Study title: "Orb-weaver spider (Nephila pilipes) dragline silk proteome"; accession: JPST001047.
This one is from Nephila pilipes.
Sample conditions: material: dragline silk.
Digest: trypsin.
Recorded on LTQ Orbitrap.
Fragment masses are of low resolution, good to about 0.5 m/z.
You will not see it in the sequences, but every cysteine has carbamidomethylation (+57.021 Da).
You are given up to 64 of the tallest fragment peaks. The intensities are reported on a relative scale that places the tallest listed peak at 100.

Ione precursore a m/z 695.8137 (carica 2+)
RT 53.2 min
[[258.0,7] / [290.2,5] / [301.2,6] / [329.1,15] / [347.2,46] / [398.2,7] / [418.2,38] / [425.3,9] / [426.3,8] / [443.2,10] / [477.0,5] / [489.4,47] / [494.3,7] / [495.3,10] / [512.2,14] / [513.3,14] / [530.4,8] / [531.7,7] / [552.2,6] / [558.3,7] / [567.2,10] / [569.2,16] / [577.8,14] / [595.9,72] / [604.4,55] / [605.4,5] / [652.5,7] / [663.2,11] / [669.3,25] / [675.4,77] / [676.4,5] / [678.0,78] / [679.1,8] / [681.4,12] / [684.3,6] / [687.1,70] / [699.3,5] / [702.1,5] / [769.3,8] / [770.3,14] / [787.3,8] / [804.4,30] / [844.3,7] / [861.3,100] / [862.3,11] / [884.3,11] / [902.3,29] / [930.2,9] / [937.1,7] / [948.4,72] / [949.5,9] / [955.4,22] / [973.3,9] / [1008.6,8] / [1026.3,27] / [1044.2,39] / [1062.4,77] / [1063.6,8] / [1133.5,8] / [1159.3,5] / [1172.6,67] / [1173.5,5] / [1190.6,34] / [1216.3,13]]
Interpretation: SLGANSGEADAAGDR
Estimated confidence: high
Modifications: none
Theoretical neutral mass: 1389.6120 Da
Mass error: +0.6 ppm
Explained intensity: 71%
Precursor neutral mass: 1389.613 Da
Marked peaks: [(290.2, "y2"), (301.2, "a4"), (329.1, "b4"), (347.2, "y3"), (418.2, "y4"), (425.3, "b5-18"), (443.2, "b5"), (489.4, "y5"), (512.2, "b6-18"), (530.4, "b6"), (531.7, "y11^2"), (558.3, "y12-18^2"), (567.2, "y12^2"), (569.2, "b7-18"), (595.9, "y13^2"), (604.4, "y6"), (605.4, "y6 iso1"), (652.5, "y14^2"), (675.4, "y7"), (676.4, "y7 iso1"), (687.1, "precursor-18^2"), (699.3, "b8-17"), (769.3, "b9-18"), (770.3, "b9-17"), (804.4, "y8"), (844.3, "y9-17"), (861.3, "y9"), (862.3, "y9 iso1"), (884.3, "b10-18"), (902.3, "b10"), (948.4, "y10"), (949.5, "y10 iso1"), (955.4, "b11-18"), (973.3, "b11"), (1062.4, "y11"), (1063.6, "y11 iso1"), (1133.5, "y12"), (1190.6, "y13")]